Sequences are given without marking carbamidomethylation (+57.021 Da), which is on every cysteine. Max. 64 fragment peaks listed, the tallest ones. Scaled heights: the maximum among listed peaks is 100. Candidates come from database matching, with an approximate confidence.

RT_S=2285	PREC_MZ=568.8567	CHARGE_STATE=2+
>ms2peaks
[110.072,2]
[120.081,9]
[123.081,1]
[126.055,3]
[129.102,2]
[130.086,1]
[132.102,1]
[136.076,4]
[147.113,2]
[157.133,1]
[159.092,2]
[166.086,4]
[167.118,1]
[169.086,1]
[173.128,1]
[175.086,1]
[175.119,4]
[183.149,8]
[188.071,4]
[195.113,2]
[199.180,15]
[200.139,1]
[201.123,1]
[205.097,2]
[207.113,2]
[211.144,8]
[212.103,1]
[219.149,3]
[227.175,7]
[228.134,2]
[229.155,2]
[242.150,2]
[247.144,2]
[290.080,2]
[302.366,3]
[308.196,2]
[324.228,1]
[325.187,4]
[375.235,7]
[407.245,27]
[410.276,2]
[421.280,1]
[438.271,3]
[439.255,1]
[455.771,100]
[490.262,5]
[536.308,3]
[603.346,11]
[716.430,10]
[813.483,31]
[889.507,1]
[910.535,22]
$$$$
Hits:
- LLPPLIDTVR [high, 99%]
Chemical formula: C53H93N13O14
Calculated mass: 1135.6965 Da
Mass error: +2.1 ppm
Observed mass: 1135.699 Da
Order not fixed by the main ion series: T8-V9
Interpreted peaks: 175.119 [y1] | 375.235 [y3] | 490.262 [y4] | 603.346 [y5] | 716.430 [y6] | 813.483 [y7] | 407.245 [y7(2+)] | 910.535 [y8] | 455.771 [y8(2+)] | 227.175 [b2] | 324.228 [b3] | 421.280 [b4] | 199.180 [a2] | 167.118 [internal PP-CO] | 173.128 [internal TV-CO] | 183.149 [internal LP-CO] | 195.113 [internal PP] | 201.123 [internal TV] | 211.144 [internal LP] | 308.196 [internal LPP] | 439.255 [internal PLID] | 536.308 [internal PPLID]

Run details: This one is from Legionella pneumophila. The sample was digested using trypsin. Measured on Q Exactive (HCD).